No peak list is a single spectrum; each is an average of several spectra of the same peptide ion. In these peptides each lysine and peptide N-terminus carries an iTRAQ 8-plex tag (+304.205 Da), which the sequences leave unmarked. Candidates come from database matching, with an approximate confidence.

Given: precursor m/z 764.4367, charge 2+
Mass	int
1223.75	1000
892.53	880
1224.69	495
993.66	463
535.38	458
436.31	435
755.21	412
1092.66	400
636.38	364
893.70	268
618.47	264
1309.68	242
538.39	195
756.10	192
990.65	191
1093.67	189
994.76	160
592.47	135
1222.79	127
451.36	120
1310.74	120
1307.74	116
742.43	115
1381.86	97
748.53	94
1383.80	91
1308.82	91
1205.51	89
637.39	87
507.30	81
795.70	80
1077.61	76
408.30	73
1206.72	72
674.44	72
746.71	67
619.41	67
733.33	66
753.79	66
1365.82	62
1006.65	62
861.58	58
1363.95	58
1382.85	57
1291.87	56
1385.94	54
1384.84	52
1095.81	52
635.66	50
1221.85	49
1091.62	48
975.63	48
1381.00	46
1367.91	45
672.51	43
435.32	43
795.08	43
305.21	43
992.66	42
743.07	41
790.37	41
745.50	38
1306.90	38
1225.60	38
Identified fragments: a1 = 408.30, b1 = 436.31, y1 = 451.36, a2 = 507.30, b2 = 535.38, y2 = 538.39, b3-H2O = 618.47, b3 = 636.38, b3 iso1 = 637.39, b4 = 733.33, precursor-H2O^2 = 755.21, b5 = 790.37, b6 = 861.58, y6 = 892.53, y6 iso1 = 893.70, y7-H2O = 975.63, b7 = 990.65, y7 = 993.66, y7 iso1 = 994.76, b8 = 1077.61, y8 = 1092.66, y8 iso1 = 1093.67
Putative peptide: MVTPGAESK, 0.99
Modified residues: only the fixed ones
Chemical formula: C52[13C]14H114N16[15N]2O20S
Calculated monoisotopic mass: 1526.8588 Da
Share of listed intensity explained: 54%
Protein: Fructose-bisphosphate aldolase 2, chloroplastic (FBA2, Q944G9)
Taxon: Arabidopsis thaliana
Stretches of unproven order: none

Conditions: organism=Arabidopsis thaliana. Which fragmentation method? CID. Fragments were measured at unit resolution, so match them within 0.5 m/z.